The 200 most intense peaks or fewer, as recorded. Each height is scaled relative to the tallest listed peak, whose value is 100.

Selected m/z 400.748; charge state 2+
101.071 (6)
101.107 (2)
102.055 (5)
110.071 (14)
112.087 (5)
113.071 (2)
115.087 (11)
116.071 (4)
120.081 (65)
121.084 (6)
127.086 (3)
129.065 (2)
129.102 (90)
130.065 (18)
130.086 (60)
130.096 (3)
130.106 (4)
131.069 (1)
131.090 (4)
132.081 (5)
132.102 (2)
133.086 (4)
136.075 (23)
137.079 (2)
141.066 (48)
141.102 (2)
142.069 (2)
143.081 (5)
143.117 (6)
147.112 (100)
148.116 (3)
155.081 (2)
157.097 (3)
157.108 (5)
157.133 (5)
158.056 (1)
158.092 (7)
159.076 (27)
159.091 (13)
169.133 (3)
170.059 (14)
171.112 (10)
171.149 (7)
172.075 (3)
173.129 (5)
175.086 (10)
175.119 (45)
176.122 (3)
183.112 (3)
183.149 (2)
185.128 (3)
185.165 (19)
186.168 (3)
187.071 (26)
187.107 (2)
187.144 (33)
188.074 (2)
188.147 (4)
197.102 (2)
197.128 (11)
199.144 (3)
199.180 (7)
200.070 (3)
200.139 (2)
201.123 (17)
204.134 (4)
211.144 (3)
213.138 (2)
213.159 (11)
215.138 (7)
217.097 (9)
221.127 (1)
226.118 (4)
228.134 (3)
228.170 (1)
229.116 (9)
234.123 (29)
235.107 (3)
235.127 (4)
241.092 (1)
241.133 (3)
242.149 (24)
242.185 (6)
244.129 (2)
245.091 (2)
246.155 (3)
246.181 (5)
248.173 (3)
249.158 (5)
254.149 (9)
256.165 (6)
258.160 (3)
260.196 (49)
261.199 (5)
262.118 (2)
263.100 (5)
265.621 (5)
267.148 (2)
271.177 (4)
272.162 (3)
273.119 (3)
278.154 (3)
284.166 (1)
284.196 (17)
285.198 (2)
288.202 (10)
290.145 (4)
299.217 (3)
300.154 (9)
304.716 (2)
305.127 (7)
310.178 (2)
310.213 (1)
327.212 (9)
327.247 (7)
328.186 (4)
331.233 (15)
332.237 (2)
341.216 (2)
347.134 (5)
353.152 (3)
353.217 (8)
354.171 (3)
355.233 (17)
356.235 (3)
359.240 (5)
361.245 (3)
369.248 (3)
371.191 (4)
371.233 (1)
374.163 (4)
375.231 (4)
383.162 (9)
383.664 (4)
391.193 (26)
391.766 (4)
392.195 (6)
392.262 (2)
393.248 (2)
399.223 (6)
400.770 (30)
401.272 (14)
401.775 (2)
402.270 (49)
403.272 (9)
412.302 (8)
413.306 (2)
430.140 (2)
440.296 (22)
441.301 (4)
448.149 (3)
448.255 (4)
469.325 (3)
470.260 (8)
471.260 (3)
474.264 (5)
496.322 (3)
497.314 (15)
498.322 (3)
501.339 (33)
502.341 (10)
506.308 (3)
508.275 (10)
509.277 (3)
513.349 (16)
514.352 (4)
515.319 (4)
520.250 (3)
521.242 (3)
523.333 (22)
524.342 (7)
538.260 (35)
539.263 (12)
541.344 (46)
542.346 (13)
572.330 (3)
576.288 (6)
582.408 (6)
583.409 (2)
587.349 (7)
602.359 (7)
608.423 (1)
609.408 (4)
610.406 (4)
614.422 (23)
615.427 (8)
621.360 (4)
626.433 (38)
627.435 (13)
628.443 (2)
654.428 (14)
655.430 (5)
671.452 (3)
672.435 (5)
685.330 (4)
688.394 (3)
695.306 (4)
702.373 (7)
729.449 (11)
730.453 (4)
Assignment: ADLVAAIK
Match confidence: 99%
Mods: none | Matched intensity: 31% | Neutral mass: 799.481 Da | Stretches of unproven order: V4-A5
Assigned peaks: 147.112 y1, 260.196 y2, 331.233 y3, 501.339 y5, 614.422 y6, 729.449 y7, 187.071 b2, 300.154 b3, 470.260 b5, 129.102 y1-H2O, 130.086 y1-NH3, 242.185 y2-H2O, 159.076 a2, 272.162 a3, 242.149 VAA internal, 256.165 AAI internal, 284.196 LVA internal, 328.186 DLV internal, 355.233 LVAA internal, 399.223 DLVA internal, 101.107 Imm-K, 148.116 y1+i, 188.074 b2+i, 261.199 y2+i, 285.198 LVA internal+i, 332.237 y3+i, 356.235 LVAA internal+i, 471.260 b5+i, 502.341 y5+i, 615.427 y6+i, 730.453 y7+i

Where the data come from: The biological source of the sample is Drosophila melanogaster. The sample was digested using trypsin. Data were collected with HCD fragmentation on Q Exactive.